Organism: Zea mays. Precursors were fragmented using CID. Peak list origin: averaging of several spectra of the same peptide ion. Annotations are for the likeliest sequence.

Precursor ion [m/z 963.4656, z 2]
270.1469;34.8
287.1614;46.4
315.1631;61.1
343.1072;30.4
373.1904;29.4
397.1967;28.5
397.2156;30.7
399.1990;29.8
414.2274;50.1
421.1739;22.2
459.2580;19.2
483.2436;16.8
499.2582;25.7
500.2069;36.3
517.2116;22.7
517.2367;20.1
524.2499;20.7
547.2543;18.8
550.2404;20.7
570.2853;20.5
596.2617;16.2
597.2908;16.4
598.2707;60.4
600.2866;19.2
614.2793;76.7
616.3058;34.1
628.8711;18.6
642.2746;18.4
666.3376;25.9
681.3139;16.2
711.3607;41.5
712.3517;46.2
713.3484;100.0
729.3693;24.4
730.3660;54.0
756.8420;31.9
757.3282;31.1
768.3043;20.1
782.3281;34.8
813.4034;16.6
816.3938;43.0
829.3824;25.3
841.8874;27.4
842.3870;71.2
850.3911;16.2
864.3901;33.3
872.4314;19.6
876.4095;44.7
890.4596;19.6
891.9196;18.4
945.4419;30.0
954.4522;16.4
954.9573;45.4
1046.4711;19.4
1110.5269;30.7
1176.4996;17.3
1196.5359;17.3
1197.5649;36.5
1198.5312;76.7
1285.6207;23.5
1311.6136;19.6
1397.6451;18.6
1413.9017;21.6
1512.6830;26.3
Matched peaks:
499.2582 → y5
614.2793 → y6 +D
713.3484 → y7 +V
876.4095 → y8 +Y
1110.5269 → y10 +FS
1197.5649 → y11 +S
1397.6451 → y13 +SI
1512.6830 → y14 +N[Deamidated]
756.8420 → y14^2
841.8874 → y16^2 +AV
315.1631 → b4
414.2274 → b5 +V
729.3693 → b8 +N[Deamidated]SI
816.3938 → b9 +S
596.2617 → y6-H2O
547.2543 → y10-NH3^2
598.2707 → b7-H2O
711.3607 → b8-H2O
712.3517 → b8-NH3
945.4419 → b10-H2O
1196.5359 → b12-NH3
954.4522 → precursor-H2O^2
954.9573 → precursor-NH3^2
First choice: SGVAVN[Deamidated]SISFSYVDSAGHK (confident)
Mods: deamidation on N6 | Chemical formula: C84H128N22O30